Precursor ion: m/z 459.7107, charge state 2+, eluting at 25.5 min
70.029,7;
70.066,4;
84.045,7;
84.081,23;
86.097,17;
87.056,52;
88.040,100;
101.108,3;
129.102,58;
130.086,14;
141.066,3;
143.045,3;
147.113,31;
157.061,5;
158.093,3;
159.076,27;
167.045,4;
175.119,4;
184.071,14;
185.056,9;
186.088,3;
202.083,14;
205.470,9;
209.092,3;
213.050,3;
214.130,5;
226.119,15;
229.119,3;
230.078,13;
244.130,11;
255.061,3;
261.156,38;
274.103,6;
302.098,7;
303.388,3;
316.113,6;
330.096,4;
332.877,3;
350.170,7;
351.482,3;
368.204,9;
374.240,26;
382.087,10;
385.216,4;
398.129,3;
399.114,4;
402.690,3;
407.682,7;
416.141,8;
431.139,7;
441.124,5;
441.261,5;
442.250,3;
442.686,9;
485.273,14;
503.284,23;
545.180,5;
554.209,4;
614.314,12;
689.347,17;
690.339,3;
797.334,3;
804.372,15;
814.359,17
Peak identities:
immonium E-18	84.045
immonium K-17	84.081
immonium L/I	86.097
a(1)	87.056
immonium D	88.040
immonium K	101.108
y(1)-18	129.102
y(1)-17	130.086
y(1)	147.113
a(2)	202.083
b(2)-17	213.050
b(2)	230.078
y(2)-17	244.130
y(2)	261.156
int DE(cam)-28	274.103
int DE(cam)	302.098
int E(cam)E	316.113
y(3)	374.240
b(3)-18	398.129
b(3)-17	399.114
y(6)^2+	402.690
b(3)	416.141
int DE(cam)E	431.139
y(4)-18	485.273
y(4)	503.284
b(4)	545.180
y(5)	689.347
y(6)	804.372
Top candidate: NDE(cam)ELNK
How sure: highly likely, 90%
PTMs: carbamidomethylation on E3
Chemical formula: C36H59N11O17
Intensity explained: 69%
Backbone bonds with an ion: 6 of 6
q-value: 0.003
Precursor neutral mass: 917.407 Da
Stretches of unproven order: none

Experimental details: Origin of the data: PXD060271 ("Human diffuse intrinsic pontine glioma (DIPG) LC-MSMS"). The material is from Homo sapiens. Sample conditions: material: cells; extract: anti-Flag immunoprecipitation. The peptides result from digestion with trypsin. Instrument and fragmentation method: Q Exactive HF, HCD.